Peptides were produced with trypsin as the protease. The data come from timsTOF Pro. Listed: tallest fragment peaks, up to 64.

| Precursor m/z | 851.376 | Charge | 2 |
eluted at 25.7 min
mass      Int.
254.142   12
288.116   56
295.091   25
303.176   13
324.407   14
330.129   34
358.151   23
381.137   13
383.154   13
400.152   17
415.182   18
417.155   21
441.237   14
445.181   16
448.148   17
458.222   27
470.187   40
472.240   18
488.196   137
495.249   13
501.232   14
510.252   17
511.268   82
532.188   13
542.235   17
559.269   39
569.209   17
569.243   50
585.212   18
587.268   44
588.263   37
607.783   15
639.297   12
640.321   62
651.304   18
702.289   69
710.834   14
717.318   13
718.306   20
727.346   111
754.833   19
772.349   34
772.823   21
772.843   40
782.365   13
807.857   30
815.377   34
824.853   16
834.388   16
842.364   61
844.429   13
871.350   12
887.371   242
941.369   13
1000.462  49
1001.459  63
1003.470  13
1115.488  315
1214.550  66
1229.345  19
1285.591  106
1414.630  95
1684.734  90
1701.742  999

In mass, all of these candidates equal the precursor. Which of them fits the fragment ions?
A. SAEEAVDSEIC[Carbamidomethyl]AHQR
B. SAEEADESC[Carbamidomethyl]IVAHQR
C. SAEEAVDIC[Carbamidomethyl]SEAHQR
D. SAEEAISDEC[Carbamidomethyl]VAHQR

Option C. Tally of matched b and y ions: 15 for A, 11 for B, 19 for C and 11 for D.

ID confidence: confident
Assignments:
b3	288.12
y2	303.18
internal AEE	330.13
internal EAVD	415.18
b4	417.16
internal C[Carbamidomethyl]SEA	448.15
b5-H2O	470.19
b5	488.20
y4	511.27
a6	559.27
b6	587.27
y10++	607.78
y5	640.32
b7	702.29
y6	727.35
y13++	772.35
y14++	807.86
b8	815.38
p-H2O++	842.36
y7	887.37
y8	1000.46
y9	1115.49
y10	1214.55
y11	1285.59
y12	1414.63
p	1701.74